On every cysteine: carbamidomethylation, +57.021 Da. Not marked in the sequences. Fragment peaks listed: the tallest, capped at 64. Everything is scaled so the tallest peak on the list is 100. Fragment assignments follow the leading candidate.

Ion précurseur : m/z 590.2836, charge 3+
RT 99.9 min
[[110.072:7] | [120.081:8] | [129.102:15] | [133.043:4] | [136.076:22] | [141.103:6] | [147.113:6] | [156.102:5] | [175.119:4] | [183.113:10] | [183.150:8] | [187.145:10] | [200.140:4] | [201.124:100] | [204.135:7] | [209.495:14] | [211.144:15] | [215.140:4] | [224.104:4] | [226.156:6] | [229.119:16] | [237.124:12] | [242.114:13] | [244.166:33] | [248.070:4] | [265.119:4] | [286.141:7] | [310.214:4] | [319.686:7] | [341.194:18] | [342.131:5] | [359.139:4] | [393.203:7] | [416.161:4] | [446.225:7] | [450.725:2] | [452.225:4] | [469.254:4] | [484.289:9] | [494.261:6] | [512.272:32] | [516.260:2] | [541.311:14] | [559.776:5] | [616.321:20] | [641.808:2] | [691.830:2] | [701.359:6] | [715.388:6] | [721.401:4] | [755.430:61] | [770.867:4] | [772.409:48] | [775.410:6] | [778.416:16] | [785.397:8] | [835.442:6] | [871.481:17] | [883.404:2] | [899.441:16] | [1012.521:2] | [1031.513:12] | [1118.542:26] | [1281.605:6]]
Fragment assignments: 147.113 = y1; 204.135 = y2; 341.194 = y3; 469.254 = y4; 616.321 = y5; 715.388 = y6; 772.409 = y7; 871.481 = y8; 1031.513 = y9; 516.260 = y9++; 1118.542 = y10; 559.776 = y10++; 1281.605 = y11; 691.830 = y12++; 770.867 = y14++; 229.119 = b2; 286.141 = b3; 129.102 = y1-H2O; 452.225 = y4-NH3; 201.124 = a2; 237.124 = internal TY-CO; 248.070 = internal SC; 265.119 = internal TY; 110.072 = immonium H; 120.081 = immonium F; 133.043 = immonium C(cam); 136.076 = immonium Y
Rank 1: DLGTTYSCVGVFQHGK
Confidence: 0.99
PTMs: only the fixed ones; Molecular formula: C77H117N21O25S; Calculated monoisotopic mass: 1767.8250 Da; Precursor error: +2.2 ppm; Intensity explained: 51%; Neutral mass: 1767.829 Da

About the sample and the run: The origin of the sample is Homo sapiens. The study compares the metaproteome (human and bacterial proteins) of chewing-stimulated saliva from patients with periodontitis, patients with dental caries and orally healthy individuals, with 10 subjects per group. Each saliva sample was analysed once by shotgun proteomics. Recorded for this sample: material: stimulated saliva; extract: LysC and trypsin digest; method: nano-LC C18 reversed phase, Q Exactive HF, top12 DDA HCD. Fragmentation technique: HCD.